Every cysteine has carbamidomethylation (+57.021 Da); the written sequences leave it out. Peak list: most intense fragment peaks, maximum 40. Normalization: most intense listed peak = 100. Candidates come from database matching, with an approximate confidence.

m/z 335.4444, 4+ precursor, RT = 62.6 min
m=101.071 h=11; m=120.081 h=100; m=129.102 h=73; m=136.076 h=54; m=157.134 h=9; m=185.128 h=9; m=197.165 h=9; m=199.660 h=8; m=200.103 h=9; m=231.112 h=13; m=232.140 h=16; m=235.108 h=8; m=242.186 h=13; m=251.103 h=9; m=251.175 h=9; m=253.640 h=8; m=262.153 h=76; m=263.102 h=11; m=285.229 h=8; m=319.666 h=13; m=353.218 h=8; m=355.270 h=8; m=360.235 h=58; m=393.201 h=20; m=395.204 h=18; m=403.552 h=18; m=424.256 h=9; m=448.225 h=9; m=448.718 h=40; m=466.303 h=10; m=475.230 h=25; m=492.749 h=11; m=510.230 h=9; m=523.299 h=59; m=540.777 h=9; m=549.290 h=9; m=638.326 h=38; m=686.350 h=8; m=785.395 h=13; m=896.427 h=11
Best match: LKLAQFDYGRK - almost certain
Mods: none
Chemical formula: C62H99N17O16
Monoisotopic mass: 1337.7456 Da
Cleavages seen: 6 of 10
Precursor neutral mass: 1337.748 Da
Explained peaks: [(101.071, "imm Q"), (120.081, "imm F"), (129.102, "y_1-H2O"), (136.076, "imm Y"), (157.134, "internal LA-CO"), (185.128, "internal LA"), (200.103, "internal AQ"), (235.108, "internal FD-CO"), (242.186, "b_2"), (253.640, "y_4-NH3²⁺"), (262.153, "y_4²⁺"), (263.102, "internal FD"), (319.666, "y_5²⁺"), (355.270, "b_3"), (360.235, "y_3"), (393.201, "y_6²⁺"), (448.225, "y_7-H2O²⁺"), (448.718, "y_7-NH3²⁺"), (492.749, "y_8²⁺"), (523.299, "y_4"), (540.777, "y_9-NH3²⁺"), (549.290, "y_9²⁺"), (638.326, "y_5"), (785.395, "y_6"), (896.427, "y_7-NH3")]

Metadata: Source organism: Homo sapiens. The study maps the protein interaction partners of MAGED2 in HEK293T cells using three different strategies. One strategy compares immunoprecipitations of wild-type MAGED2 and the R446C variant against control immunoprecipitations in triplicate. Sample conditions: strain: HEK293T; material: cells. Proteolysis was carried out with trypsin. Peptides were fragmented with HCD.